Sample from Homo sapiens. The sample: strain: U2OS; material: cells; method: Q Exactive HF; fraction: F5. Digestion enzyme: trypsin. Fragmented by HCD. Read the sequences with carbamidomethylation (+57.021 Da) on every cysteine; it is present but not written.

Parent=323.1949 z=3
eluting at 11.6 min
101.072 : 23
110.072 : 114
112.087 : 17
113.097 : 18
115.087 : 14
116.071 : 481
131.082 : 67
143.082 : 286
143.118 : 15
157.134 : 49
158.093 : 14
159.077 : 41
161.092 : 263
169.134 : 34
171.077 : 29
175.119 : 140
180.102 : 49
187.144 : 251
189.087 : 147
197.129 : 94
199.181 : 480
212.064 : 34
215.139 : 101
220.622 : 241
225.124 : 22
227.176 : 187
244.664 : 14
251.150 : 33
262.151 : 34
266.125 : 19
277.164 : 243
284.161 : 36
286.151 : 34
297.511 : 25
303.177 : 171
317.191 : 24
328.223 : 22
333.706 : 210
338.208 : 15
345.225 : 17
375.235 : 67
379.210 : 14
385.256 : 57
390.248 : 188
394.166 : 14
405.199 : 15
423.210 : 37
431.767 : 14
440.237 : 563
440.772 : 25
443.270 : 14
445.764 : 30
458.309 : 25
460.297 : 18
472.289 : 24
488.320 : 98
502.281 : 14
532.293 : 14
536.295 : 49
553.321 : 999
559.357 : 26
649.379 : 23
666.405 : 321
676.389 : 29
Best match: STLIIHQR
Match confidence: 99%
Lower-ranked matches: nothing close
Modified residues: none | Precursor error: +1.9 ppm | Order taken from the database: none
Matched peaks:
101.072 : 23 imm(Q)
110.072 : 114 imm(H)
112.087 : 17 imm(R-NH3)
113.097 : 18 ?
115.087 : 14 ?
116.071 : 481 ?
131.082 : 67 ?
143.082 : 286 ?
143.118 : 15 ?
157.134 : 49 ?
158.093 : 14 y1-NH3+
159.077 : 41 ?
161.092 : 263 a2+
169.134 : 34 ?
171.077 : 29 b2-H2O+
175.119 : 140 y1+
180.102 : 49 ?
187.144 : 251 internal TL-CO
189.087 : 147 b2+
197.129 : 94 internal TL-H2O
199.181 : 480 internal LI-CO
212.064 : 34 ?
215.139 : 101 internal TL
220.622 : 241 y3++
225.124 : 22 ?
227.176 : 187 internal LI
244.664 : 14 ?
251.150 : 33 internal IH
262.151 : 34 ?
266.125 : 19 internal HQ
277.164 : 243 y4++
284.161 : 36 b3-H2O+
286.151 : 34 y2-NH3+
297.511 : 25 ?
303.177 : 171 y2+
317.191 : 24 precursor-H2O+++
328.223 : 22 internal TLI
333.706 : 210 y5++
338.208 : 15 ?
345.225 : 17 ?
375.235 : 67 ?
379.210 : 14 internal IHQ
385.256 : 57 ?
390.248 : 188 y6++
394.166 : 14 ?
405.199 : 15 ?
423.210 : 37 y3-NH3+
431.767 : 14 y7-H2O++
440.237 : 563 y3+
440.772 : 25 y7++
443.270 : 14 ?
445.764 : 30 ?
458.309 : 25 ?
460.297 : 18 ?
472.289 : 24 ?
488.320 : 98 ?
502.281 : 14 ?
532.293 : 14 ?
536.295 : 49 y4-NH3+
553.321 : 999 y4+
559.357 : 26 ?
649.379 : 23 y5-NH3+
666.405 : 321 y5+
676.389 : 29 ?